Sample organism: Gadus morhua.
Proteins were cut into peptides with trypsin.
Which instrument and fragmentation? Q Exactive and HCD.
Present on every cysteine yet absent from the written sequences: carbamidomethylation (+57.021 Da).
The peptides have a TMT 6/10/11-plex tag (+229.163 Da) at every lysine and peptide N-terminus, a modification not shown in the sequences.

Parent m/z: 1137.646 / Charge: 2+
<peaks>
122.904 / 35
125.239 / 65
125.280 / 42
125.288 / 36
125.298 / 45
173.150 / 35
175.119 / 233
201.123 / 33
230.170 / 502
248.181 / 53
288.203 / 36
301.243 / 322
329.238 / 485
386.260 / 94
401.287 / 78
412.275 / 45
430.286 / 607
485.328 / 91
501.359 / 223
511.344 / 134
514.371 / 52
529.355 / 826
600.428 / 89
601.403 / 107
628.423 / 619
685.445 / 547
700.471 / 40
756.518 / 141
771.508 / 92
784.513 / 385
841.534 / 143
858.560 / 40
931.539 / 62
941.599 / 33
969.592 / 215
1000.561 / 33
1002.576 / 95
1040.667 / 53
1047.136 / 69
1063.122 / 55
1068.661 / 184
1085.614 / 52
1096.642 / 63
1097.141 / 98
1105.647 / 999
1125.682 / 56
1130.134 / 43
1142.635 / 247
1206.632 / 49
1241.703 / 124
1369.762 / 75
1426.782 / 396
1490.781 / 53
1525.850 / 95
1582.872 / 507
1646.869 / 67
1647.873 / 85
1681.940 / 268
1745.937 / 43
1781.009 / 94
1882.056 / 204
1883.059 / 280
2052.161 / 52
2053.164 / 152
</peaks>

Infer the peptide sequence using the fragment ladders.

Precursor at m/z 1137.646 and 2+, hence neutral mass 2273.277 Da.

In the y series, reading runs from the C-terminus and begins at water plus a proton (19.018):
y1 175.119: +156.101 = R
y2 288.203: +113.084 = L/I
y3 401.287: +113.084 = L/I
y4 514.371: +113.084 = L/I
y5 601.403: +87.032 = S
y6 700.471: +99.068 = V
y7 771.508: +71.037 = A
y8 931.539: +160.031 = C(+57.02)
y9 1002.576: +71.037 = A
y11 1206.632: +204.056 = a mass that would fit G + M(+15.99)
y? 1490.781: +284.149 = a mass that would fit Q + R
y? 1646.869: +156.088 = a mass that would fit R, or G + V
y? 1745.937: +99.068 = V
Going from the last y ion to the whole peptide (MH+): 528.35 = a gap of unknown composition

b ions read from the N-terminal end; the starting point is a proton (1.007):
b1 329.238: +328.231 = V with the terminal +229.16
b2 430.286: +101.048 = T
b3 529.355: +99.069 = V
b4 628.423: +99.068 = V
b5 685.445: +57.022 = G
b6 784.513: +99.068 = V
b7 841.534: +57.021 = G
b8 969.592: +128.058 = Q
b9 1068.661: +99.069 = V
b10 1125.682: +57.021 = G

From b 1125.682, y 1002.576 and the neutral mass: 147.03 = M(+15.99)

Sequence matched: VTVVGVGQVGM[Oxidation]ACAVSILLR (theoretical mass 2273.280 Da). Note that the steps do not separate L from I.

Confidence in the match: confident
What each peak is:
175.119 → y(1)
201.123 → internal TV
230.170 → whole tag
288.203 → y(2)
301.243 → a(1)
329.238 → b(1)
401.287 → y(3)
412.275 → b(2)-H2O
430.286 → b(2)
501.359 → a(3)
511.344 → b(3)-H2O
514.371 → y(4)
529.355 → b(3)
600.428 → a(4)
601.403 → y(5)
628.423 → b(4)
685.445 → b(5)
700.471 → y(6)
756.518 → a(6)
771.508 → y(7)
784.513 → b(6)
841.534 → b(7)
931.539 → y(8)
941.599 → a(8)
969.592 → b(8)
1002.576 → y(9)
1040.667 → a(9)
1068.661 → b(9)
1085.614 → y(10)-CH4SO
1105.647 → parent-CH4SO²⁺
1125.682 → b(10)
1142.635 → y(11)-CH4SO
1206.632 → y(11)
1241.703 → y(12)-CH4SO
1369.762 → y(13)-CH4SO
1426.782 → y(14)-CH4SO
1490.781 → y(14)
1525.850 → y(15)-CH4SO
1582.872 → y(16)-CH4SO
1646.869 → y(16)
1647.873 → y(16) M+1
1681.940 → y(17)-CH4SO
1745.937 → y(17)
1781.009 → y(18)-CH4SO
1882.056 → y(19)-CH4SO
1883.059 → y(19)-CH4SO M+1